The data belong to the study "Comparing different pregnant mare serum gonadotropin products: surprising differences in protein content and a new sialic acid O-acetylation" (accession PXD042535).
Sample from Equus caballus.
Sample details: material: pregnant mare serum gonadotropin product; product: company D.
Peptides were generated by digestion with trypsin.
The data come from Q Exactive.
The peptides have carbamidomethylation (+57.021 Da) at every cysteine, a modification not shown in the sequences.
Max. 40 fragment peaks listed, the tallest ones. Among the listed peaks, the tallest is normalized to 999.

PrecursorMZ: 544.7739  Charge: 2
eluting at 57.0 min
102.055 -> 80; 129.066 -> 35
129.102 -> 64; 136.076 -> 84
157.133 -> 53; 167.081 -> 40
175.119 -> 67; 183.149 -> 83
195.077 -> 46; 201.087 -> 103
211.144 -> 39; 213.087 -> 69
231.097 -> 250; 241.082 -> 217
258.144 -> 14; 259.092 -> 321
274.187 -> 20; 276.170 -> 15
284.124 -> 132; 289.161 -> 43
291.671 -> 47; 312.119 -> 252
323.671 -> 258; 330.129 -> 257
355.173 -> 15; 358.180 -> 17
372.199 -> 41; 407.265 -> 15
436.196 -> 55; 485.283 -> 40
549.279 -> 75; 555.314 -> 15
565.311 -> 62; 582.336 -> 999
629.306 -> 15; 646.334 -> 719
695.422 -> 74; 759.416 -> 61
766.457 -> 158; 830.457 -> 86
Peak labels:
- y1 +R, 175.119
- y2 +N, 289.161
- y3 +M(ox), 436.196
- y4 +L, 549.279
- y5 +P, 646.334
- y5++, 323.671
- y6 +L, 759.416
- y7 +A, 830.457
- b2 +EE, 259.092
- b3 +A, 330.129
- y3-CH4SO, 372.199
- y4-CH4SO, 485.283
- y5-CH4SO, 582.336
- y5-NH3, 629.306
- y5-CH4SO++, 291.671
- y6-CH4SO, 695.422
- y7-CH4SO, 766.457
- b2-H2O, 241.082
- b3-H2O, 312.119
- a1, 102.055
- a2, 231.097
- internal LP-CO, 183.149
- internal EA, 201.087
- internal LP, 211.144
- internal PLM(ox), 358.180
Best match: EEALPLM(ox)NR
Estimated probability: 99%
Calculated mass: 1087.5332 Da | Mass error: +0.0 ppm | Bonds covered: 7 of 8 | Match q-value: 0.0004 | Protein: Pantetheinase (VNN1, F6Z129) | Protein positions: 48-56 | Taxon: Equus caballus | Order not shown by the fragments: none